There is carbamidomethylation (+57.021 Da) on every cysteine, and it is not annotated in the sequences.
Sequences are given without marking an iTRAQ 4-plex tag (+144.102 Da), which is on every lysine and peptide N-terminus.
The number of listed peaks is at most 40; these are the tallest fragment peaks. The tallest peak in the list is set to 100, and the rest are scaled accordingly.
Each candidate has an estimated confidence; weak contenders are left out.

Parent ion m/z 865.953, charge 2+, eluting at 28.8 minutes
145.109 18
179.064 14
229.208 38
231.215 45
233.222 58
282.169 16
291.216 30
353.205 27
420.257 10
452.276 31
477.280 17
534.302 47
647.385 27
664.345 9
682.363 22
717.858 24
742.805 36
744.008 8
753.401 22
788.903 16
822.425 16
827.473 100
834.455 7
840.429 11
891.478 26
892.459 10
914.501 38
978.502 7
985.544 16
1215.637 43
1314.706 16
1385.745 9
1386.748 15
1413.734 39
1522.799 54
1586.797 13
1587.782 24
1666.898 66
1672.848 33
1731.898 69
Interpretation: HAVTEASPM(ox)LGGEK
Confidence: 0.99
Elemental formula: C68[13C]6H123N19[15N]2O24S; Calculated monoisotopic mass: 1729.8913 Da; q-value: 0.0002; Protein match: Small ribosomal subunit protein bS6 (rpsF, O07813); Residues: 94-107; Taxon: Neisseria gonorrhoeae
Ions assigned:
145.109 18 intact tag
179.064 14 none
229.208 38 none
231.215 45 none
233.222 58 none
282.169 16 b1
291.216 30 y1
353.205 27 b2
420.257 10 y2
452.276 31 b3
477.280 17 y3
534.302 47 y4
647.385 27 y5
664.345 9 b5-H2O
682.363 22 b5
717.858 24 none
742.805 36 none
744.008 8 none
753.401 22 b6
788.903 16 none
822.425 16 b7-H2O
827.473 100 y7-CH4SO
834.455 7 none
840.429 11 b7
891.478 26 y7
892.459 10 none
914.501 38 y8-CH4SO
978.502 7 y8
985.544 16 y9-CH4SO
1215.637 43 y11-CH4SO
1314.706 16 y12-CH4SO
1385.745 9 y13-CH4SO
1386.748 15 y13-CH4SO isotope
1413.734 39 none
1522.799 54 none
1586.797 13 none
1587.782 24 none
1666.898 66 none
1672.848 33 none
1731.898 69 none

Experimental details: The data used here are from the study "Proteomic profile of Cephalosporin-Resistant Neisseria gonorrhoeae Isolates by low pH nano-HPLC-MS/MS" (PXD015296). Derived from Neisseria gonorrhoeae. Conditions of this sample: material: cells; medium: GC agar; time: 20 h growth; extract: whole-cell lysate, tryptic peptides; itraq channels: reference strain ATCC 49226 (114) and three cephalosporin-resistant clinical isolates (115, 116, 117). Protease for the digest: trypsin. MS/MS acquired on Q Exactive.